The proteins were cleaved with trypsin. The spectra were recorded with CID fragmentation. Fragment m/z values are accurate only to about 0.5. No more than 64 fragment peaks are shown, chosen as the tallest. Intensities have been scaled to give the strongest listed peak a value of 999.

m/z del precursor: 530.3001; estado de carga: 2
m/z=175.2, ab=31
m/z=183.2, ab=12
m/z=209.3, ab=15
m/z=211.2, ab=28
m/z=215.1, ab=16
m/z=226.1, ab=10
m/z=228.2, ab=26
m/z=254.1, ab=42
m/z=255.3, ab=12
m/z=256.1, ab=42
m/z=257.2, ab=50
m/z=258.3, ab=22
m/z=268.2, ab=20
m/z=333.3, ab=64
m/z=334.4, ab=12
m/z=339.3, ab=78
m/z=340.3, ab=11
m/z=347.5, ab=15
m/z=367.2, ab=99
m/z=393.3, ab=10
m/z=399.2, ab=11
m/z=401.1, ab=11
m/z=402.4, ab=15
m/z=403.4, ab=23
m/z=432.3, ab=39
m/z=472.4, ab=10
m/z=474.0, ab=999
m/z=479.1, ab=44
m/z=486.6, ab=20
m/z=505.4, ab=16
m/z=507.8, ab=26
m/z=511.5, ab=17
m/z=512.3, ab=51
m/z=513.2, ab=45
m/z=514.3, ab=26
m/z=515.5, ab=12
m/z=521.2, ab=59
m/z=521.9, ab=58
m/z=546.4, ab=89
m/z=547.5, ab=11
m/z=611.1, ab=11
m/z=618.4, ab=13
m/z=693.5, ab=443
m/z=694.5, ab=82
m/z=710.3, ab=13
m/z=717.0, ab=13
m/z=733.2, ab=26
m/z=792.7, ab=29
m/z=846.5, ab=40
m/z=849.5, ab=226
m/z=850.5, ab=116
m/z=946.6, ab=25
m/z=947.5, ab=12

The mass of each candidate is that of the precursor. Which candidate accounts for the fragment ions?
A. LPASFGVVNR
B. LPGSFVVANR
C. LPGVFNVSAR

C

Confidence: 99%
Ions assigned: {"y1": 175.2, "y3": 333.3, "y4": 432.3, "y5": 546.4, "y6": 693.5, "y8": 849.5, "y9": 946.6, "y9 2+": 474.0, "b2": 211.2, "b4": 367.2, "y2-H2O": 228.2, "a4": 339.3, "y5 13C": 547.5, "y6 13C": 694.5, "y8 13C": 850.5, "y9 13C": 947.5}